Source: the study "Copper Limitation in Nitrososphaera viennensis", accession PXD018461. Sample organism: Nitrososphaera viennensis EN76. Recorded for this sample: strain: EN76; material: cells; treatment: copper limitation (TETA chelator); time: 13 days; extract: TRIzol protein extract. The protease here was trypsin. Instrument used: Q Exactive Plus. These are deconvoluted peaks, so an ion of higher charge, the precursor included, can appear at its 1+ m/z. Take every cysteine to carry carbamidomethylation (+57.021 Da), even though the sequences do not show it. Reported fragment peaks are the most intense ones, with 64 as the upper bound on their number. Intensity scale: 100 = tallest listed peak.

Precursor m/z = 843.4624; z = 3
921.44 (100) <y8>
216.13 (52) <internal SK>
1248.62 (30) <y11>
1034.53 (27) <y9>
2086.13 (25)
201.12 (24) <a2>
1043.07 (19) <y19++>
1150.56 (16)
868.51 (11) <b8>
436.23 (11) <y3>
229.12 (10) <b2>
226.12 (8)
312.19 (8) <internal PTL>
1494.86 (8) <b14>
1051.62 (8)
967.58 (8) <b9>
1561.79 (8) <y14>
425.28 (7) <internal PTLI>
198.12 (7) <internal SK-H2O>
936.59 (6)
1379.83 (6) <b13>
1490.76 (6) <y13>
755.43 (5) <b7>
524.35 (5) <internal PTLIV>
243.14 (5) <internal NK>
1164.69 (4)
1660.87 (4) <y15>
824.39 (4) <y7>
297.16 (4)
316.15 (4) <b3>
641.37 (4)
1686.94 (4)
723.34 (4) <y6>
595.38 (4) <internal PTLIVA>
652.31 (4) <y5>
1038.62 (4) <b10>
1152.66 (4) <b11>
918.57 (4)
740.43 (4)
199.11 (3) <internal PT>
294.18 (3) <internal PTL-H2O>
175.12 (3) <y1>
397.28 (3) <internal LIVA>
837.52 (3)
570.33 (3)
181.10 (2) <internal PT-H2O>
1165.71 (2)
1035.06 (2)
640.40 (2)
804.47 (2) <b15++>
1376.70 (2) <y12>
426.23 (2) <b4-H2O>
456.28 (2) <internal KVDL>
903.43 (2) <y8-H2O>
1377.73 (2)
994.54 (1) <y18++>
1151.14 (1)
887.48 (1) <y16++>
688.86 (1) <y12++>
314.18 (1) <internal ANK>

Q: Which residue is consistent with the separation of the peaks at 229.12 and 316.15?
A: Gap 87.03: serine (S), residue mass 87.03.

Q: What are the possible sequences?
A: DISKPTLIVANKVDLPTATDNFR
Match probability: 99%

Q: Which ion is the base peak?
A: The peak at m/z 921.44 is y8: the last 8 residues (PTATDNFR), charge 1+.

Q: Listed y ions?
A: y1, y3, y5, y6, y7, y8, y9, y11, y12, y13, y14, y15, y16, y18 and y19.

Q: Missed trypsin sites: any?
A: 1 missed: after K12.